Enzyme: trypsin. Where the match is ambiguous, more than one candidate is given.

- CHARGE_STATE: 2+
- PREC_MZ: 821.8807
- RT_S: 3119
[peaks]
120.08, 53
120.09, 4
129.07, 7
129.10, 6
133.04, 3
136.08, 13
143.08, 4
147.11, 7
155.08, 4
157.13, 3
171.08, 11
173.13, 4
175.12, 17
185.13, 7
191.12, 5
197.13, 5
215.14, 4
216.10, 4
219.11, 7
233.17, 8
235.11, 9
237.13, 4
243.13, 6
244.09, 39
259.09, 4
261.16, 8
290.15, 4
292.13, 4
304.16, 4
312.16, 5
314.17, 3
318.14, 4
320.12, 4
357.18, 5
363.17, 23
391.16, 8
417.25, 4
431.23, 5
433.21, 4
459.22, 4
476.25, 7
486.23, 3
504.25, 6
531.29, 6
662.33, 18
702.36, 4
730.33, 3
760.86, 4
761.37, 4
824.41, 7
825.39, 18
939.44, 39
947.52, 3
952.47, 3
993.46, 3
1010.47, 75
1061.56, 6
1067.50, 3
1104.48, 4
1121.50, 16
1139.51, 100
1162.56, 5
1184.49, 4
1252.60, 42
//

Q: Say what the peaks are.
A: y1 +R 175.12; y2 +Q[Deamidated] 304.16; y3 +L 417.25; y4 +N 531.29; y5 +M 662.33; y6 +Y 825.39; y7 +N 939.44; y8 +A 1010.47; y9 +E 1139.51; y10 +L 1252.60; b2 +AG 129.07; b3 +D 244.09; b4 +F 391.16; b5 +L 504.25; y9-H2O 1121.50; a3 216.10; a4 363.17; a5 476.25; LE-CO internal 215.14; FL-CO internal 233.17; LE internal 243.13; FL internal 261.16; LEA internal 314.17; GDF internal 320.12; NLQ[Deamidated] internal 357.18; GDFL internal 433.21; imm. F 120.08; imm. Y 136.08

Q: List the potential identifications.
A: AGDFLEANYMNLQ[Deamidated]R
ID confidence: 0.99

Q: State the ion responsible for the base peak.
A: The signal at m/z 1139.51 corresponds to y9, namely the last 9 residues (EANYMNLQR), charge 1+.